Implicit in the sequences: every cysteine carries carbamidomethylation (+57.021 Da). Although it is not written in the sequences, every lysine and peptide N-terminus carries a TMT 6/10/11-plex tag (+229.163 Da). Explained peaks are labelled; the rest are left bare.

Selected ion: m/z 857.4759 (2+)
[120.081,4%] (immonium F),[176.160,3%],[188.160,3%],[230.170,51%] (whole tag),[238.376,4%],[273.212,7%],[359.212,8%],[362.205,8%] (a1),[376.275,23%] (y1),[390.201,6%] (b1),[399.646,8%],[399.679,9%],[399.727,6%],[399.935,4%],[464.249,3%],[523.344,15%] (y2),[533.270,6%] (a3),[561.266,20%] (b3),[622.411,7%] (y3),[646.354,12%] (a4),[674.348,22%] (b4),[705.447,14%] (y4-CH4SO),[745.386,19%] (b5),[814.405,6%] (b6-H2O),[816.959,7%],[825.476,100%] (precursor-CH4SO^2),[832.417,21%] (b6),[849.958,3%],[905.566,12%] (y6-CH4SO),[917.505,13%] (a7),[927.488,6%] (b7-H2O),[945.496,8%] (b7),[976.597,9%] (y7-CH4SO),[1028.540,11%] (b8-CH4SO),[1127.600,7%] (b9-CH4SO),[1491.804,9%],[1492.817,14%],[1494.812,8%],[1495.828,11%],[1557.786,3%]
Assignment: CGNIASIM[+15.9949]VFK (0.99)
Mods: oxidation on M8 | Matched intensity: 79% | Cleavages seen: 9 of 10 | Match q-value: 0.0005 | From protein: Serine/threonine-protein phosphatase 6 catalytic subunit (Ppp6c, Q64620) | Protein positions: 265-275 | Taxon: Rattus norvegicus

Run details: Sample: Rattus norvegicus. Protease for the digest: trypsin. MS/MS on Q Exactive, fragmentation by HCD.